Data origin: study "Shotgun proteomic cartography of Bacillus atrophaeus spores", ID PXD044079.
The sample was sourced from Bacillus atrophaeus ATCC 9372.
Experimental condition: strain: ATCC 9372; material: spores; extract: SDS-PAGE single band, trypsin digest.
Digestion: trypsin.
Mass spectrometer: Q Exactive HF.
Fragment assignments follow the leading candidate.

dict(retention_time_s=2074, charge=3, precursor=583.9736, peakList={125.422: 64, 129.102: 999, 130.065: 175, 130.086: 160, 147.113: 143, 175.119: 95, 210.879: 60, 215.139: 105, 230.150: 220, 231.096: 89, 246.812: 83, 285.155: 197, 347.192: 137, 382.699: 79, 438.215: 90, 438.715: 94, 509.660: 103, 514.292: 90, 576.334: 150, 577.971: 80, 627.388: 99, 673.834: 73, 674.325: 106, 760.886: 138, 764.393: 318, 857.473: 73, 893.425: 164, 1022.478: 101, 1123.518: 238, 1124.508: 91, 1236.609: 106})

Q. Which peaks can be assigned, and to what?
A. y1-H2O (129.102) | y1-NH3 (130.086) | y1 (147.113) | int LT (215.139) | b2 (230.150) | int TE (231.096) | int GVQ (285.155) | y3 (347.192) | y7++ (382.699) | y8-H2O++ (438.215) | y8-NH3++ (438.715) | b5 (514.292) | y5 (576.334) | prec-H2O+++ (577.971) | b6 (627.388) | y12-H2O++ (673.834) | y12-NH3++ (674.325) | y14++ (760.886) | y7 (764.393) | b8 (857.473) | y8 (893.425) | y9 (1022.478) | y10 (1123.518) | y11 (1236.609)

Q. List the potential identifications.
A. {"TKGVQLTEEGMTKAEK": "near certain"}

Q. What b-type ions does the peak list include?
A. b2, b5, b6 and b8.

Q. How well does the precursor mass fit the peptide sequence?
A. Taking 583.9732 as the calculated m/z, the error equals +0.6 ppm.

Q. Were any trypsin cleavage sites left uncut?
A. The count is 2, after K2 and K13.